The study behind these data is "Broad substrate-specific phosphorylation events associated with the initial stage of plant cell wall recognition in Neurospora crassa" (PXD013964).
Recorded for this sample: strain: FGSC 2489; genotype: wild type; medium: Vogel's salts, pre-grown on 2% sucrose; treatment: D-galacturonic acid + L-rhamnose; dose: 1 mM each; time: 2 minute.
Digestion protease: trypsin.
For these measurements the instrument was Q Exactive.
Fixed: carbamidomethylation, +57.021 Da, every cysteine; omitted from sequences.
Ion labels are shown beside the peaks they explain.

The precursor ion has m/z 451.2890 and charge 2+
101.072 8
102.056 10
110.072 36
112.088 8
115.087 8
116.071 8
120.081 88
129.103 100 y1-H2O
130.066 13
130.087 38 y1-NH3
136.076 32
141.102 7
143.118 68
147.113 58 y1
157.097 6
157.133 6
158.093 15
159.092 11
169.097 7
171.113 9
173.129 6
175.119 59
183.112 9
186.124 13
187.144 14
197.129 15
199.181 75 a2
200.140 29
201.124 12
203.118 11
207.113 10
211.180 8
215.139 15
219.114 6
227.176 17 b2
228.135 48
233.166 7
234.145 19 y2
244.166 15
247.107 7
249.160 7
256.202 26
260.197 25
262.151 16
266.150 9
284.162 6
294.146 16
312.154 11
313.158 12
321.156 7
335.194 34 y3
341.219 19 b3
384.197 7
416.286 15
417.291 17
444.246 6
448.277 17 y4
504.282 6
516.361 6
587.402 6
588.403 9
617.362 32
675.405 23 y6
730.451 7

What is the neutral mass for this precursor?
900.563 Da = 2 × (m/z − 1.00728).

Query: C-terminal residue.
K = lysine.

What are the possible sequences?
1. LINIITSK (99%)

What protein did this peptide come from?
Nif-specific regulatory protein (NCU01599, F5HHR7), residues 177 to 184.

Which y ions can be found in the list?
y1, y2, y3, y4 and y6.